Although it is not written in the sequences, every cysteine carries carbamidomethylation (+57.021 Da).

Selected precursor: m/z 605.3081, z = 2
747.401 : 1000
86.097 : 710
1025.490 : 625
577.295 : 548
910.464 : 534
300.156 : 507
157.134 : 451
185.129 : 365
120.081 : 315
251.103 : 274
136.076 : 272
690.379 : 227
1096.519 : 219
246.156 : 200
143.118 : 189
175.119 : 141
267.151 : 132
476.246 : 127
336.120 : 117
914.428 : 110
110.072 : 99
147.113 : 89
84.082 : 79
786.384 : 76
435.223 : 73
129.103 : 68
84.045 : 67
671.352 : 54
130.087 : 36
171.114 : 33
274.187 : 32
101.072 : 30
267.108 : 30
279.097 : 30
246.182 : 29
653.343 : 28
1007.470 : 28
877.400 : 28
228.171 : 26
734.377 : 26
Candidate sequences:
* LADYGLTTEAR - confident
Mass error: -1.7 ppm | Explained intensity: 84% | Neutral mass: 1208.602 Da | Order not shown by the fragments: T8-E9
Marked peaks: y1 = 175.119, y2 = 246.156, y4 = 476.246, y5 = 577.295, y6 = 690.379, y7 = 747.401, y8 = 910.464, y9 = 1025.490, y10 = 1096.519, b2 = 185.129, b3 = 300.156, b7 = 734.377, a2 = 157.134, int. GL-CO = 143.118, int. GL = 171.114, int. DY-CO = 251.103, int. DY = 279.097, int. DYG = 336.120, int. YGLT = 435.223, E-H2O immonium = 84.045, L/I immonium = 86.097, Y immonium = 136.076

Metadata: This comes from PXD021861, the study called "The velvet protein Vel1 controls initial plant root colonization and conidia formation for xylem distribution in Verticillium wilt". The sample derives from Verticillium dahliae JR2. The sample: strain: JR2; material: mycelium; medium: potato dextrose medium; time: 72 h growth; extract: GFP-Trap affinity pull-down. Protease for the digest: trypsin. Measurements were performed with Q Exactive HF as the instrument. Charge deconvolution was applied to those fragments whose charge was readable.